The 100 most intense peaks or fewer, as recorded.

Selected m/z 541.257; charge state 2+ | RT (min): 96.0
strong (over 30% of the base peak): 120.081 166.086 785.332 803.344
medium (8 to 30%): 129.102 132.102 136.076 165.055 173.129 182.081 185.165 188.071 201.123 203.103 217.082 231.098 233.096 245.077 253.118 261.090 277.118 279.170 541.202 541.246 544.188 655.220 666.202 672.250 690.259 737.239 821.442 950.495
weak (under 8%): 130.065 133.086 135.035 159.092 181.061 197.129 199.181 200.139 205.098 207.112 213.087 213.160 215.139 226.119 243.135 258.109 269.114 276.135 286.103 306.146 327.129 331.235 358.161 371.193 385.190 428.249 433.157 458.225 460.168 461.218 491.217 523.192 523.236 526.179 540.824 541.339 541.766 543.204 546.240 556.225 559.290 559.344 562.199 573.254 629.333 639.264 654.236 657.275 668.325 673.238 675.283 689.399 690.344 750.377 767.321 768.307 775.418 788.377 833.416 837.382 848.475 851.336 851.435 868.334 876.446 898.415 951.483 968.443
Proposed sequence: QESDTELLF 99%
Modified residues: none
Calculated monoisotopic mass: 1080.4975 Da
Share of listed intensity explained: 35%
Backbone bonds with an ion: 5 of 8
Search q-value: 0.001
Source protein: Versican core protein (VCAN, P13611)
Protein positions: 2245-2253
Observed mass: 1080.499 Da
Stretches of unproven order: Q1-E2, S3-D4, T5-E6
Peak assignments: 120.081 (immonium F) | 166.086 (y1) | 258.109 (b2) | 279.170 (y2) | 327.129 (b3-H2O) | 433.157 (int(ESDT)) | 460.168 (b4) | 543.204 (b5-H2O) | 544.188 (b5-NH3) | 672.250 (b6-H2O) | 673.238 (b6-NH3) | 690.259 (b6) | 785.332 (b7-H2O) | 803.344 (b7) | 898.415 (b8-H2O)

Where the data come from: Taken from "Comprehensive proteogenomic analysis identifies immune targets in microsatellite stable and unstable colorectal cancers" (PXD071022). The sample is from Homo sapiens. Sample details: material: primary tumor tissue (large intestine); clinical group: colorectal adenocarcinoma; extract: HLA class I peptides (W6/32 immunoprecipitation). There was no protease digestion in this experiment. Acquisition was done on Orbitrap Ascend.